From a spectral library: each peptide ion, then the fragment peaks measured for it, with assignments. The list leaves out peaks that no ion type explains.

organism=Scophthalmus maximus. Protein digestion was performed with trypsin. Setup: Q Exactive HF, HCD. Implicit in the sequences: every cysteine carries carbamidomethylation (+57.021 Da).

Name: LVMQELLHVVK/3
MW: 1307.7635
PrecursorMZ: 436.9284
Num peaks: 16
110.07 16 immonium H
129.10 23 y1-H2O
130.09 12 y1-NH3
147.11 15 y1
173.13 36 y3++
185.16 100 a2
213.16 28 b2
232.11 11 internal MQ-CO
260.11 23 internal MQ
474.78 27 y8-NH3++
482.31 17 y4
548.81 18 y9++
595.40 16 y5
708.48 14 y6
837.52 50 y7
965.57 16 y8
Match probability: 99%

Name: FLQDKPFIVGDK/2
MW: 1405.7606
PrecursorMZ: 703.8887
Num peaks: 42
120.08 53 immonium F
129.10 34 y1-H2O
130.09 12 y1-NH3
147.11 29 y1
233.16 88 a2
242.15 8 internal LQ
244.09 15 internal QD
244.13 5 y2-H2O
245.13 4 internal PF
261.16 35 b2
262.14 12 y2
319.16 48 y3
357.18 5 internal LQD
358.21 7 internal PFI
372.19 9 b3-NH3
389.22 16 b3
418.23 33 y4
452.27 5 y8++
504.25 17 b4
531.32 10 y5
564.81 41 b10-NH3++
565.30 54 y10-NH3++
573.81 36 y10++
629.33 5 internal PFIVGD
630.35 48 y11++
632.34 8 b5
678.39 5 y6
694.88 7 prec-H2O++
695.38 13 prec-NH3++
712.37 5 b6-NH3
729.39 6 b6
757.42 6 y7-H2O
775.44 100 y7
876.46 8 b7
903.53 31 y8
989.55 15 b8
1018.56 58 y9
1088.61 14 b9
1128.61 8 b10-NH3
1129.59 31 y10-NH3
1146.62 51 y10
1260.67 12 b11
Match probability: 99%

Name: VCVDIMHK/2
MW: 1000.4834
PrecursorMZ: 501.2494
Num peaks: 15
110.07 34 immonium H
129.10 41 y1-H2O
130.09 28 y1-NH3
147.11 60 y1
232.11 43 a2
260.11 63 b2
266.16 17 y2-H2O
284.17 38 y2
415.21 14 y3
451.71 52 y7++
528.30 22 y4
569.28 20 b5-H2O
643.32 55 y5
742.39 100 y6
902.42 60 y7
Match probability: 99%

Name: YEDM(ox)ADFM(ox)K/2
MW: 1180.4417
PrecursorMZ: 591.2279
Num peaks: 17
120.08 31 immonium F
129.10 19 y1-H2O
130.09 6 y1-NH3
136.08 100 immonium Y
147.11 11 y1
265.12 43 a2
293.11 17 b2
294.15 6 y2
408.14 7 b3
441.22 8 y3
556.25 9 y4
627.28 9 y5
710.32 6 y6-CH4SO
825.34 29 y7-CH4SO
889.35 24 y7
954.39 9 y8-CH4SO
1018.38 9 y8
Match probability: 99%